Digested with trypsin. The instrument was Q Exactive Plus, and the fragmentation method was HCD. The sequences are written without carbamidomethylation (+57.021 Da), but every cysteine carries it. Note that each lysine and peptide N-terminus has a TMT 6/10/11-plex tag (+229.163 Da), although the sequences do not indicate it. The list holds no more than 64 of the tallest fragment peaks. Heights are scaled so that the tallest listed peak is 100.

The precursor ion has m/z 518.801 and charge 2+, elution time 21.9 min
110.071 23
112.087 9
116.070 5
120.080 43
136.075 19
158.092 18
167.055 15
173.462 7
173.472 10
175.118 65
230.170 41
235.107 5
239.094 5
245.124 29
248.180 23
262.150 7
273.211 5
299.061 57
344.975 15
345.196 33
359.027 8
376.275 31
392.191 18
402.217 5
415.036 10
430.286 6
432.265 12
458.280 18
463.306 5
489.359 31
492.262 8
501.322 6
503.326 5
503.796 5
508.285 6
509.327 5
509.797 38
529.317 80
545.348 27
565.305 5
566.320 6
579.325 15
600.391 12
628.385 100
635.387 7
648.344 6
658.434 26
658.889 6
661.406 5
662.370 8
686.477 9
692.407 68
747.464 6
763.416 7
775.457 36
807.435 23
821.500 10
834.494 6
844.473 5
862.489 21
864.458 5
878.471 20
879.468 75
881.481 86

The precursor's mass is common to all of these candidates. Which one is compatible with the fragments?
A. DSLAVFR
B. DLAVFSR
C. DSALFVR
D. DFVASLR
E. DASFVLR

B = DLAVFSR. Count of matched b and y ions: 4 for A, 11 for B, 5 for C, 7 for D and 4 for E.

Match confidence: 99%
Ion assignments: 628.385 b4, 529.317 b3, 692.407 y6, 175.118 y1, 120.080 Imm-F, 230.170 intact tag, 509.797 parent-H2O++, 775.457 b5, 345.196 b1, 245.124 y2-NH3, 862.489 b6, 458.280 b2, 392.191 y3-NH3, 158.092 y1-NH3, 579.325 y5, 600.391 a4, 112.087 Imm-R-NH3, 262.150 y2, 430.286 a2, 501.322 a3, 508.285 y4, 747.464 a5, 834.494 a6, 235.107 internal-FS, 844.473 b6-H2O